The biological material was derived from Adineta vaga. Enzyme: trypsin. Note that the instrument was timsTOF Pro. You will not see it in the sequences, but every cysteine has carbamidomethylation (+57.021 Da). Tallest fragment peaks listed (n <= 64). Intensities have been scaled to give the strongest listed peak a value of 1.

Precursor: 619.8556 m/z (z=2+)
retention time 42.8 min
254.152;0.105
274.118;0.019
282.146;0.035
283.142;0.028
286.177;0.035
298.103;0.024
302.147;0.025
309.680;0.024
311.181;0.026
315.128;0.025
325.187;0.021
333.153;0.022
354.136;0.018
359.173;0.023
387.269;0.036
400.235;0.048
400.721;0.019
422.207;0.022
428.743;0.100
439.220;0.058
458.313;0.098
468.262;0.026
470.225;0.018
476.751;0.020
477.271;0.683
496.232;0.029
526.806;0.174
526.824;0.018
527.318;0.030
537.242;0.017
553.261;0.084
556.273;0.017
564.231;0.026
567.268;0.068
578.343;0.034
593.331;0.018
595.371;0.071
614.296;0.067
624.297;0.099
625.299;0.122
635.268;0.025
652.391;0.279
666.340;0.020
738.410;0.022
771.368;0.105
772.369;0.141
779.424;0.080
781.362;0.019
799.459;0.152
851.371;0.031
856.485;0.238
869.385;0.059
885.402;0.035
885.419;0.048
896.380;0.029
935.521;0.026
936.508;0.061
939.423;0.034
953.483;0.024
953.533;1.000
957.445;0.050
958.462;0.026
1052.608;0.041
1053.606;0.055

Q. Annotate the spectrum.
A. 254.15 -> internal-VPG, 286.18 -> b3+, 359.17 -> internal-PGFG, 387.27 -> y3+, 400.24 -> y7++, 428.74 -> y8++, 458.31 -> y4+, 477.27 -> y9++, 496.23 -> internal-PGFGH, 526.81 -> y10++, 567.27 -> internal-PGFGHA, 578.34 -> y5-NH3+, 595.37 -> y5+, 652.39 -> y6+, 799.46 -> y7+, 856.49 -> y8+, 936.51 -> y9-NH3+, 953.53 -> y9+, 1052.61 -> y10+

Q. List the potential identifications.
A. SVVPGFGHAVLR (0.99)

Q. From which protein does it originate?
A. Citrate synthase (EDS130_LOCUS4864, A0A813PEK1, Adineta ricciae), residues 343 to 354; it is shared, with other genes numbering 4.

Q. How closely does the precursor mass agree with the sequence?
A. m/z (calc) = 619.8538; error = +2.8 ppm.